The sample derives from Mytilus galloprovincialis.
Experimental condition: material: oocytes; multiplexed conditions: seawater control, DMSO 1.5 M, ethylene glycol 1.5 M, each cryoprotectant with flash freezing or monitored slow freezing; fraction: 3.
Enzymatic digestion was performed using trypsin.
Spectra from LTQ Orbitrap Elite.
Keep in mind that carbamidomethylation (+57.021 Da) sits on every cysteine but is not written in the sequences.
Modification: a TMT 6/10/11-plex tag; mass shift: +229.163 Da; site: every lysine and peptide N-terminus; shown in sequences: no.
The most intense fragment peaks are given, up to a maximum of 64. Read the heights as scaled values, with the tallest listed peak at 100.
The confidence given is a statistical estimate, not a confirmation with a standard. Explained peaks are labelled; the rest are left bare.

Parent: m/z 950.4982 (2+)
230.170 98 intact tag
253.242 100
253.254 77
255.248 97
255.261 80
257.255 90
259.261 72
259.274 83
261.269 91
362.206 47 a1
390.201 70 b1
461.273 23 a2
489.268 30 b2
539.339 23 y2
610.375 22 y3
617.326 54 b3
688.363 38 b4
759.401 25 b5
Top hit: CVQAATEAETAKY
How sure: 99%
Could also be: nothing close
Formula: C76[13C]8H136N18[15N]2O27S | Calculated mass: 1898.9814 Da | Precursor error: +0.3 ppm | Matched intensity: 38% | Precursor neutral mass: 1898.982 Da | Residues whose order the peaks leave open: T6-T10, K12-Y13